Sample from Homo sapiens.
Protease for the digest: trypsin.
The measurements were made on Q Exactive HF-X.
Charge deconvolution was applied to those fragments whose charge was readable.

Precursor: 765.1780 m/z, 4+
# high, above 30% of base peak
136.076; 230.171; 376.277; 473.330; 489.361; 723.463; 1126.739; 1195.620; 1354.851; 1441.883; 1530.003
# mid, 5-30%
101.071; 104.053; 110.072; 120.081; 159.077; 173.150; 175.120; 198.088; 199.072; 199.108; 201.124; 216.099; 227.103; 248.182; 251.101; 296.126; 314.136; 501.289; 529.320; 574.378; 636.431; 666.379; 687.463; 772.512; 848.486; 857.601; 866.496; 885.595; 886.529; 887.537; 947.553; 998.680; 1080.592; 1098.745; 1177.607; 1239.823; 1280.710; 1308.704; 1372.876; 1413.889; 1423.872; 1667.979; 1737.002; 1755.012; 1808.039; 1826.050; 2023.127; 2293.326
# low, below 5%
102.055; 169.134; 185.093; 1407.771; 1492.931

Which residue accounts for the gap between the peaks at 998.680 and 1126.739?
The spacing comes out at 128.059. That corresponds to glutamine (Q), residue mass 128.059.

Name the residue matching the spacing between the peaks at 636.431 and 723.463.
A gap of 87.032 fits serine (S), residue mass 87.032.

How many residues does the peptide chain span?
Length: 21 residues.

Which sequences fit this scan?
(+229.16)-NK(+229.16)AILQLDSPESAQSMYSFLK(+229.16)
Match probability: 0.99

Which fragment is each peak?
101.07 -> imm Q; 102.06 -> imm E; 104.05 -> imm M; 120.08 -> imm F; 136.08 -> imm Y; 159.08 -> internal-SA; 185.09 -> internal-SP; 198.09 -> internal-QS-H2O; 199.11 -> internal-PE-CO; 216.10 -> internal-QS; 227.10 -> internal-PE; 230.17 -> intact tag; 251.10 -> internal-YS; 296.13 -> internal-SPE-H2O; 314.14 -> internal-SPE; 376.28 -> y(1); 489.36 -> y(2); 636.43 -> y(3); 723.46 -> y(4); 772.51 -> b(3); 857.60 -> a(4); 885.60 -> b(4); 886.53 -> y(5); 998.68 -> b(5); 1098.75 -> a(6); 1126.74 -> b(6); 1239.82 -> b(7); 1354.85 -> b(8); 1413.89 -> a(9); 1423.87 -> b(9)-H2O; 1441.88 -> b(9); 1667.98 -> b(11); 1737.00 -> b(12)-H2O; 1755.01 -> b(12); 1808.04 -> b(13)-H2O; 1826.05 -> b(13); 2023.13 -> b(15)-H2O

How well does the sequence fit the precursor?
Expected m/z 765.1779; deviation +0.1 ppm.